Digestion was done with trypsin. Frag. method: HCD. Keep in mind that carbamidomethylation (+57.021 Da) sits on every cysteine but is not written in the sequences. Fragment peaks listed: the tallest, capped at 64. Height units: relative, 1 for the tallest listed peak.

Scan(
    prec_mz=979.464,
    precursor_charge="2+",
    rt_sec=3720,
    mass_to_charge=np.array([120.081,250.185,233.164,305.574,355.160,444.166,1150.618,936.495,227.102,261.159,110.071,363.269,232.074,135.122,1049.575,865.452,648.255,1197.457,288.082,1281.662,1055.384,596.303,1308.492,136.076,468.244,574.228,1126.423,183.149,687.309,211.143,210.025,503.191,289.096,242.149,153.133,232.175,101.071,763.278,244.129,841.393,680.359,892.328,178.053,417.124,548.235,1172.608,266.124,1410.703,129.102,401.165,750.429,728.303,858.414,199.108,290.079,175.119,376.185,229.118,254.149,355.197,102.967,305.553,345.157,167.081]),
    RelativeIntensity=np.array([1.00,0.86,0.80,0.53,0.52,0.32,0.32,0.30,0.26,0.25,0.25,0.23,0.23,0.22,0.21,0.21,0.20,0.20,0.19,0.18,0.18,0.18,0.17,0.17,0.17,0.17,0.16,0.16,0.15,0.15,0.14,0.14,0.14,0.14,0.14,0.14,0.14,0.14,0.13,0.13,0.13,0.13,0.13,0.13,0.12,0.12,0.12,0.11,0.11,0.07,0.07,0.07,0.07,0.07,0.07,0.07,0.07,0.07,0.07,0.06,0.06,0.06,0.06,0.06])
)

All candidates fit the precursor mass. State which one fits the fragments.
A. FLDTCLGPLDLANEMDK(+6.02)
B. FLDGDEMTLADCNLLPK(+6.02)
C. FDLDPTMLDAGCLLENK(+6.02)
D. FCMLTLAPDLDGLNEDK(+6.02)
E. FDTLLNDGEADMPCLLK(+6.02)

Which one? B, FLDGDEMTLADCNLLPK(+6.02). Per candidate, the matched b and y ions number 3 for A, 13 for B, 2 for C, 1 for D and 1 for E.

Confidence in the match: 0.90
Annotated peaks:
120.081: immonium F
250.185: y2+
233.164: a2+
1150.618: y10+
936.495: y8+
261.159: b2+
363.269: y3+
135.122: y1-H2O+
1049.575: y9+
865.452: y7+
288.082: int(DGD)
1281.662: y11+
503.191: int(DCNL)
153.133: y1+
232.175: y2-H2O+
417.124: int(DGDE)
548.235: b5+
1410.703: y12+
401.165: int(LDGD)
750.429: y6+
376.185: b3+